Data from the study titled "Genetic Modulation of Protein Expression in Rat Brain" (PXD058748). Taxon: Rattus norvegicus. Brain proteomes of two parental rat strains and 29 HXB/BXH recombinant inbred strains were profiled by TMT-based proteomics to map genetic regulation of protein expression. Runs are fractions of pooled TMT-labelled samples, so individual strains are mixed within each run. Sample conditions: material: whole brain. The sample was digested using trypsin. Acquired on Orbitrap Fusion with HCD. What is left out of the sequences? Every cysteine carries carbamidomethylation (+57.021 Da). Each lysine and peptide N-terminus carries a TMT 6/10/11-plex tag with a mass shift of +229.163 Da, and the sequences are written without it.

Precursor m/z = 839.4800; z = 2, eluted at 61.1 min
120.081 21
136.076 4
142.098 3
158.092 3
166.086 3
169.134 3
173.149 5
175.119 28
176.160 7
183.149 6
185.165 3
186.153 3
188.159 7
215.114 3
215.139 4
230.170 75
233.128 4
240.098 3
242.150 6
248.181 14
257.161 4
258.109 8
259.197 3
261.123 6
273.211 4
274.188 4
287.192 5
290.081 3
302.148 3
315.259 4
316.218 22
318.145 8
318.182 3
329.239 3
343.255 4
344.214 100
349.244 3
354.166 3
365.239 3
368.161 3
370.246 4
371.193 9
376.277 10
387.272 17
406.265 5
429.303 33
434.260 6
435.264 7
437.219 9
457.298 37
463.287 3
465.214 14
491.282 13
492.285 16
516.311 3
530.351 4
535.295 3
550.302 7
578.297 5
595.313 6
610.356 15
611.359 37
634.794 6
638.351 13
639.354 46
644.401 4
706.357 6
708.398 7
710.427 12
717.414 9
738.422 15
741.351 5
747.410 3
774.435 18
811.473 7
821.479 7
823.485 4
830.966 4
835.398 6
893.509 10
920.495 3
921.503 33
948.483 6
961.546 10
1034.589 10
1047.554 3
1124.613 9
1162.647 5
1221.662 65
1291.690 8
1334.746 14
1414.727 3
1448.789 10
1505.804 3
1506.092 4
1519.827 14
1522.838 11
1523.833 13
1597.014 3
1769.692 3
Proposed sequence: NLPYGFIQELVR
Confidence in the match: confident
Molecular formula: C76[13C]4H125N18[15N]O20
Monoisotopic mass: 1676.9453 Da
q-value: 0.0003
Matched peaks:
120.08	imm(F)
136.08	imm(Y)
158.09	y1-NH3
175.12	y1
230.17	whole tag
233.13	int. PY-CO
240.10	int. QE-H2O
242.15	int. IQ
257.16	y2-NH3
258.11	int. QE
261.12	int. PY
274.19	y2
316.22	a1
318.15	int. PYG
318.18	int. GFI
344.21	b1
368.16	int. YGF
370.25	y3-NH3
371.19	int. IQE
387.27	y3
429.30	a2
457.30	b2
465.21	int. PYGF
516.31	y4
578.30	int. PYGFI
706.36	int. PYGFIQ
717.41	b4
774.44	b5
830.97	parent-NH3^2+
893.51	a6
921.50	b6
961.55	y8
1034.59	b7
1124.61	y9
1162.65	b8
1221.66	y10
1291.69	b9
1334.75	y11